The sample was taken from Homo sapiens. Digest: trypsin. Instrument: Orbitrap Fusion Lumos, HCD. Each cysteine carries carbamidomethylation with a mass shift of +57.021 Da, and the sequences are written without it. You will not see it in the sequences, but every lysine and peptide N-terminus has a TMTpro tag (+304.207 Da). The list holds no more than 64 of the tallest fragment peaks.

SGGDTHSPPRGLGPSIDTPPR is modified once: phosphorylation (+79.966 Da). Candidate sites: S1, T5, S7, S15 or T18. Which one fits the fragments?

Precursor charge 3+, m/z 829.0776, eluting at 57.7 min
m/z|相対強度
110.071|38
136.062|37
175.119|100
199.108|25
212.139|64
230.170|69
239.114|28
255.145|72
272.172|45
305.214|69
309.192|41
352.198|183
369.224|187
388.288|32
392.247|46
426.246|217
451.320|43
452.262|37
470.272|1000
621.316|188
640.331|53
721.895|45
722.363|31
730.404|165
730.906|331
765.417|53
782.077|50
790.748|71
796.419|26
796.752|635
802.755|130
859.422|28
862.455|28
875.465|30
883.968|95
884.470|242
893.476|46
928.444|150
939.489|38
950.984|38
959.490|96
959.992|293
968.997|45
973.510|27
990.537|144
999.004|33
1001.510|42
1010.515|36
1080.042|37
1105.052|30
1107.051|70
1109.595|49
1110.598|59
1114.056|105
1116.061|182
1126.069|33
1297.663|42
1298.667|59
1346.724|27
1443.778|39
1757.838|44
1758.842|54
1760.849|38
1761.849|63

The site is S7, that is, SGGDTHS(ph)PPRGLGPSIDTPPR. Ion evidence (b5 at 722.363 and b6 at 859.422) fits S7, not T5. Take b1 at 392.247, b4 at 621.316 and b5 at 722.363: this evidence fits S7 and not S1. Checked against y14(2+) at 730.404, y9 at 939.489 and y11 at 1109.595: S7 fits, no fit for S15.

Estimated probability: 0.99
Fragment assignments: y1 175.119; y2 272.172; y3 369.224; y4 470.272; y9 939.489; y11 1109.595; y14(2+) 730.404; b1 392.247; b4 621.316; b5 722.363; b6 859.422; y2-17 255.145; y3-17 352.198; y4-18 452.262; y14-17(2+) 721.895; y17-98(2+) 883.968; b7-98 928.444; b17-98(2+) 959.490; prec-98(3+) 796.419; internal-TP 199.108; internal-TH 239.114; imm. H 110.071; cleaved tag 305.214; y11 iso1 1110.598